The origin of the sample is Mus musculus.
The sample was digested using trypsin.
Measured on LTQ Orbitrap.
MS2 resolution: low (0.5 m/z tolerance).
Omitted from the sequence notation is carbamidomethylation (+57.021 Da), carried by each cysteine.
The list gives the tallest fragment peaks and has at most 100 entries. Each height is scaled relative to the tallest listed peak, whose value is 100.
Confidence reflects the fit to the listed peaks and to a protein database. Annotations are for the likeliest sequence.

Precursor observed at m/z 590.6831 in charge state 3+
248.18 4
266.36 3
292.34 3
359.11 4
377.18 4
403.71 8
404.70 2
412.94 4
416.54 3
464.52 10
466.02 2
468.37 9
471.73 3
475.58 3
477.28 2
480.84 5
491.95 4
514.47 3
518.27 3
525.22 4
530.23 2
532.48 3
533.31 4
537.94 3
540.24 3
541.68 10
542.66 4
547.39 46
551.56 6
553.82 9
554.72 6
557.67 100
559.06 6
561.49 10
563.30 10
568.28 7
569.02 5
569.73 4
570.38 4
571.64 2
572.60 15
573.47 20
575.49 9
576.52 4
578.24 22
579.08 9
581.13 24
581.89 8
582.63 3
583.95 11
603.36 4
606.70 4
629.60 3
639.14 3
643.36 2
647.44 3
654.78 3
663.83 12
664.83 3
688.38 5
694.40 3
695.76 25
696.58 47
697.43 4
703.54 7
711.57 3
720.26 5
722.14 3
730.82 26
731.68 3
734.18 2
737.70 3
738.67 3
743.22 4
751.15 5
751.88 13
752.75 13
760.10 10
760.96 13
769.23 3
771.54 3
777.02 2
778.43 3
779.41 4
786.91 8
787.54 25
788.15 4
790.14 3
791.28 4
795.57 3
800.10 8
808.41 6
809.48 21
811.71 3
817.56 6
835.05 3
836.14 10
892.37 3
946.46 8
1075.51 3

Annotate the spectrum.
m/z 266.36: y2
m/z 464.52: y4
m/z 557.67: y14³⁺
m/z 561.49: y5
m/z 663.83: y11²⁺
m/z 695.76: y6
m/z 787.54: y13²⁺
m/z 809.48: b14²⁺
m/z 817.56: b7
m/z 836.14: y14²⁺

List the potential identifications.
1) VPIK(+6)DEEEEK(+6)PVVIK(+6) [0.99]